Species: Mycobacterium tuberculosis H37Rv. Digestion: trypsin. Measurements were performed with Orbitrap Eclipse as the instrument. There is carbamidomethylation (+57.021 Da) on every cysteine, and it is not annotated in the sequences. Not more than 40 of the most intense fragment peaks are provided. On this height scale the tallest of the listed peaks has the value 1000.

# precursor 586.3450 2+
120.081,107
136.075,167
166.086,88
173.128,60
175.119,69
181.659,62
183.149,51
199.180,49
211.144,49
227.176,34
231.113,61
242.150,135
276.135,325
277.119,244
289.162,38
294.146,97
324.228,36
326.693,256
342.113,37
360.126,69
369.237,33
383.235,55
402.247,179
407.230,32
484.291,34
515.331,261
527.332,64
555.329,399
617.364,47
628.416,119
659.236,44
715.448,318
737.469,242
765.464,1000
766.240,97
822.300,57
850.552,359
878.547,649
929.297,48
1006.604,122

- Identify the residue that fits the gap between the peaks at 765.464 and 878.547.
  gap=113.083; residue=leucine or isoleucine (L/I); residue mass=113.084

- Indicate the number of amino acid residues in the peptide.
  10 residues.

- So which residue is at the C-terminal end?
  Phenylalanine, i.e. F.

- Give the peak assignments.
  imm F at 120.081; y1 at 166.086; int. PL-28 at 183.149; int. LL-28 at 199.180; int. PL at 211.144; int. LL at 227.176; int. LQ at 242.150; y2-18 at 276.135; y2-17 at 277.119; y2 at 294.146; int. PLL at 324.228; b6(2+) at 326.693; b7(2+) at 383.235; y3 at 407.230; b4 at 484.291; a5 at 527.332; b5 at 555.329; y5 at 617.364; a7 at 737.469; b7 at 765.464; a8 at 850.552; b8 at 878.547; b9 at 1006.604

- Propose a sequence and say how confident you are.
  VRDLAPLLQF
Confidence: 99%